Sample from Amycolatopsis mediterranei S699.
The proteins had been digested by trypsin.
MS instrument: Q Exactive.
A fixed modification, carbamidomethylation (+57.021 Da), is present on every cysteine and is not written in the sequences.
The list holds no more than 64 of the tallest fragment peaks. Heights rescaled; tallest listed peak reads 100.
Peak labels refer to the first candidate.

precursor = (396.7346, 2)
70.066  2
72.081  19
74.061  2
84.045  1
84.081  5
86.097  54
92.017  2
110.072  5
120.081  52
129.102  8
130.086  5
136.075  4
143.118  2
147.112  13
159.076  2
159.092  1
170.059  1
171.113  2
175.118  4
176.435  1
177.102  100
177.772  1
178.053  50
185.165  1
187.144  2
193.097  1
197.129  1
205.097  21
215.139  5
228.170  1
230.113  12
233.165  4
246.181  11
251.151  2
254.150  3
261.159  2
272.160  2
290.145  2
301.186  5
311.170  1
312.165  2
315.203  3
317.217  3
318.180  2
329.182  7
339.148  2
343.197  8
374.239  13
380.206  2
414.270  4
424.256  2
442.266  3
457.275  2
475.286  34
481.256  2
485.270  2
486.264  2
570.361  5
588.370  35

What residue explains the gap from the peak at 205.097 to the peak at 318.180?
The gap equals 113.083 and corresponds to leucine or isoleucine (L/I), which has a residue mass of 113.084.

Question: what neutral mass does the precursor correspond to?
M = (m/z − 1.00728) × 2 = 791.455 Da.

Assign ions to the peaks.
ion	m/z
y1	147.112
y2	246.181
y3	317.217
y4	374.239
y5	475.286
y6	588.370
b2	205.097
b3	318.180
y1-18	129.102
y1-17	130.086
y2-18	228.170
y5-18	457.275
y6-18	570.361
a2	177.102
internal AV-28	143.118
internal TG	159.076
internal AV	171.113
internal LT-28	187.144
internal LT-18	197.129
internal LT	215.139
internal TGA	230.113
internal FL-28	233.165
internal LTG-18	254.150
internal FL	261.159
internal LTG	272.160
internal TGAV	329.182
internal LTGA	343.197
immonium V	72.081
immonium T	74.061
immonium K-17	84.081
immonium L/I	86.097
immonium F	120.081

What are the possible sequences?
GFLTGAVK
Probability correct: 99%

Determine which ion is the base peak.
The m/z 177.102 peak is a2, meaning the first 2 residues (GF), charge 1+, minus CO.

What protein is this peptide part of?
Aldo/keto reductase (RAM_04545, A0A9R0U6A4), residues 205 to 212.